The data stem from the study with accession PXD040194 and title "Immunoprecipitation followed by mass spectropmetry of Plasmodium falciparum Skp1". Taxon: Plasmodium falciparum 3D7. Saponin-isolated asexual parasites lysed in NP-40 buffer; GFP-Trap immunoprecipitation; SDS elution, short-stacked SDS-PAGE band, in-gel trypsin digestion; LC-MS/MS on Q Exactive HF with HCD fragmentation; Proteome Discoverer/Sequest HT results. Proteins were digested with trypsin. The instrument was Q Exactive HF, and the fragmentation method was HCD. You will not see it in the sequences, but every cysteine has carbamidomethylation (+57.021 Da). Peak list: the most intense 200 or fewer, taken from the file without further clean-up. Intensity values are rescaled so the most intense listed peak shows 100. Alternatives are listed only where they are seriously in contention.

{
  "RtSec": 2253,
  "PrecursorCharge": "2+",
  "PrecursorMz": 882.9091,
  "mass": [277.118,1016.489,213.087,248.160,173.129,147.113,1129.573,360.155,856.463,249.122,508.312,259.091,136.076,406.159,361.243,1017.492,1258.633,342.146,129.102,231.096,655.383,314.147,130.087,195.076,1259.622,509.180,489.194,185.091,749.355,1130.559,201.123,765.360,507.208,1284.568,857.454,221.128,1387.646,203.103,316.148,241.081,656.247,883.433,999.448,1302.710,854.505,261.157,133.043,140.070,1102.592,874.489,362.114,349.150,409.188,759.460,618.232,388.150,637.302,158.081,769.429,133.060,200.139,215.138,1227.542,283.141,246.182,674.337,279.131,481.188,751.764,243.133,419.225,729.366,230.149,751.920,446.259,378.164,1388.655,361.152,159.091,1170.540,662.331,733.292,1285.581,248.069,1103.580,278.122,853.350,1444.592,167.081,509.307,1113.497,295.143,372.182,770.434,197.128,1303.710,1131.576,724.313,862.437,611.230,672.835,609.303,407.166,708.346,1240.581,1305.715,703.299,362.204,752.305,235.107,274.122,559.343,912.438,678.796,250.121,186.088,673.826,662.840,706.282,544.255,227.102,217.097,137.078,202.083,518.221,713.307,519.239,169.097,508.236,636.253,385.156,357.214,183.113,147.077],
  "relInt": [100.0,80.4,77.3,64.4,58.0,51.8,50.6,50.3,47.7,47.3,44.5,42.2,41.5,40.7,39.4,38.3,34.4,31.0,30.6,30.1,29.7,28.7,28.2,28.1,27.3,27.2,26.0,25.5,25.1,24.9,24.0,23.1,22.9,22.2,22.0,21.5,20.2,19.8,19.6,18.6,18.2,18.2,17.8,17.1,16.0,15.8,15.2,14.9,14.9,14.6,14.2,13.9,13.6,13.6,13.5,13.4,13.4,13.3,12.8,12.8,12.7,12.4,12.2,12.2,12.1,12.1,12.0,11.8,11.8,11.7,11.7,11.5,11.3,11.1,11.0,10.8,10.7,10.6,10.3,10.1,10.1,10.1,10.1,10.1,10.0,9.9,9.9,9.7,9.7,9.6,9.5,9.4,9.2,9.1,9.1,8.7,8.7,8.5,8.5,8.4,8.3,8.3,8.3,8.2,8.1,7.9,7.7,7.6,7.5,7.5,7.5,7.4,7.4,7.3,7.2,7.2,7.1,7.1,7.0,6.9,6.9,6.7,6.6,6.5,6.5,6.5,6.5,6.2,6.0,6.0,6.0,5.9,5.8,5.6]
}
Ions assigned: 147.113 -> y1, 248.160 -> y2, 361.243 -> y3, 508.312 -> y4, 655.383 -> y5, 769.429 -> y6, 856.463 -> y7, 1016.489 -> y8, 1129.573 -> y9, 1258.633 -> y10, 1387.646 -> y11, 231.096 -> b2, 378.164 -> b3, 507.208 -> b4, 636.253 -> b5, 129.102 -> y1-H2O, 130.087 -> y1-NH3, 230.149 -> y2-H2O, 999.448 -> y8-NH3, 1240.581 -> y10-H2O, 213.087 -> b2-H2O, 360.155 -> b3-H2O, 489.194 -> b4-H2O, 618.232 -> b5-H2O, 203.103 -> a2, 349.150 -> int(SNF), 361.152 -> int(LCS), 362.114 -> int(CSN), 388.150 -> int(FEE-H2O), 406.159 -> int(FEE), 409.188 -> int(NFF), 509.180 -> int(CSNF), 133.043 -> imm(C(cam)), 407.166 -> int(FEE) isotope, 770.434 -> y6 isotope, 1017.492 -> y8 isotope, 1388.655 -> y11 isotope
Likeliest peptide: ETFEELCSNFFLTK, probability 99%
Modified residues: only the fixed ones
Molecular formula: C80H117N17O26S
Error: -2.3 ppm
Cleavages seen: 12 of 13
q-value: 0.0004
Taxon: Plasmodium falciparum